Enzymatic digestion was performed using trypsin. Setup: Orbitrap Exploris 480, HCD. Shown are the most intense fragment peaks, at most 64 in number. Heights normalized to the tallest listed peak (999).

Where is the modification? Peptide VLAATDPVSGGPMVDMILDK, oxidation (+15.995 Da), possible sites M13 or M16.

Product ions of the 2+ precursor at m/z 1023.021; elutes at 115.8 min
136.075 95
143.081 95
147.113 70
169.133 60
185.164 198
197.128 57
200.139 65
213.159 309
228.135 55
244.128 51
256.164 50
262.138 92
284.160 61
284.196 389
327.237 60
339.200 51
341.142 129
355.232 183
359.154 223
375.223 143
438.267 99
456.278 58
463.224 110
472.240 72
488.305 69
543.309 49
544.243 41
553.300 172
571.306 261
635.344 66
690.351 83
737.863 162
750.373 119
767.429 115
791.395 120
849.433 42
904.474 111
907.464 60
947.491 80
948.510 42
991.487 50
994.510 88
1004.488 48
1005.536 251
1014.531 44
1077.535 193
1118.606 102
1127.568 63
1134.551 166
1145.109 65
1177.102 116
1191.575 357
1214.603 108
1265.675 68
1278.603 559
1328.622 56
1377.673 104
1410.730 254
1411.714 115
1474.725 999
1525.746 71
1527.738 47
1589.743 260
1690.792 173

The modification is assigned to M16: VLAATDPVSGGPMVDM[Oxidation]ILDK. M16, not M13, is consistent with y(5) at 635.344, y(6) at 750.373 and y(7) at 849.433.

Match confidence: confident
Ion assignments: int AA = 143.08 | y(1) = 147.11 | int PV-CO = 169.13 | a(2) = 185.16 | int PV = 197.13 | b(2) = 213.16 | y(2)-H2O = 244.13 | int LAA = 256.16 | y(2) = 262.14 | int PVS = 284.16 | b(3) = 284.20 | a(4) = 327.24 | b(4) = 355.23 | int AATD = 359.15 | y(3) = 375.22 | b(5)-H2O = 438.27 | b(5) = 456.28 | y(4) = 488.31 | a(6) = 543.31 | b(6)-H2O = 553.30 | b(6) = 571.31 | y(5) = 635.34 | y(14)++ = 737.86 | y(6) = 750.37 | b(8) = 767.43 | y(7) = 849.43 | y(9) = 1077.54 | y(11)-CH4SO = 1127.57 | y(10) = 1134.55 | y(11) = 1191.58 | y(12)-CH4SO = 1214.60 | y(12) = 1278.60 | y(13) = 1377.67 | y(14)-CH4SO = 1410.73 | y(14) = 1474.73 | y(15)-CH4SO = 1525.75 | y(15) = 1589.74 | y(16) = 1690.79